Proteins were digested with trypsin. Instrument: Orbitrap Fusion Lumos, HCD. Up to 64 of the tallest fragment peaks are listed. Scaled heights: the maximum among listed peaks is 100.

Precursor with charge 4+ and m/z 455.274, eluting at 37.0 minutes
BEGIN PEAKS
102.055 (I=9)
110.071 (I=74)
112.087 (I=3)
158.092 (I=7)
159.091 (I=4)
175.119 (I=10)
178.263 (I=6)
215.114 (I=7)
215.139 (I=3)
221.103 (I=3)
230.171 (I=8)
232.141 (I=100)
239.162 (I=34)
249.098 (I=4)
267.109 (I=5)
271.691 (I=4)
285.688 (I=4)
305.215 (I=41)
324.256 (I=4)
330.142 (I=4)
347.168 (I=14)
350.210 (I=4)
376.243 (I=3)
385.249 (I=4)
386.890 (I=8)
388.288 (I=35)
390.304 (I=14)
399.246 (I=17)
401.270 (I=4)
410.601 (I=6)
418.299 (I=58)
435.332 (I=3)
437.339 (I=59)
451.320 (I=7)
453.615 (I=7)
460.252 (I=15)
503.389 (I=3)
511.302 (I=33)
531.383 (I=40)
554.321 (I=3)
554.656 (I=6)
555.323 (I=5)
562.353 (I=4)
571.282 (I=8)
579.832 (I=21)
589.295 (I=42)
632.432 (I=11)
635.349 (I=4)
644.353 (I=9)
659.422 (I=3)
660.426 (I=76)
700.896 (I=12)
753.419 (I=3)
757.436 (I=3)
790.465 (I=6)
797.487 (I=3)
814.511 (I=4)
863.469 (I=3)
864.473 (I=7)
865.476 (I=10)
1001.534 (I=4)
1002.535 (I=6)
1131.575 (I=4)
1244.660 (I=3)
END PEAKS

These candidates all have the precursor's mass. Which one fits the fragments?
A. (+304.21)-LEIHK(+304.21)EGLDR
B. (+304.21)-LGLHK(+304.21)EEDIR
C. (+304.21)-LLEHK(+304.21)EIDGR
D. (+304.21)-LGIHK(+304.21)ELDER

Answer: C, (+304.21)-LLEHK(+304.21)EIDGR.

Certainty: confident
Explained peaks:
102.06,imm(E)
110.07,imm(H)
112.09,imm(R-NH3)
158.09,y1-NH3
175.12,y1
215.11,y2-NH3
232.14,y2
249.10,internal-EH-H2O
267.11,internal-EH
305.22,cleaved tag
330.14,y3-NH3
347.17,y3
386.89,y7+++
390.30,a1
399.25,b4++
410.60,b5+++
418.30,b1
453.62,b6+++
460.25,y4
503.39,a2
511.30,y6++
531.38,b2
562.35,internal-K(+304.21)E
571.28,y5-H2O
579.83,y7++
589.30,y5
632.43,a3
635.35,y8-H2O++
644.35,y8++
660.43,b3
700.90,y9++
790.47,internal-K(+304.21)EID
797.49,b4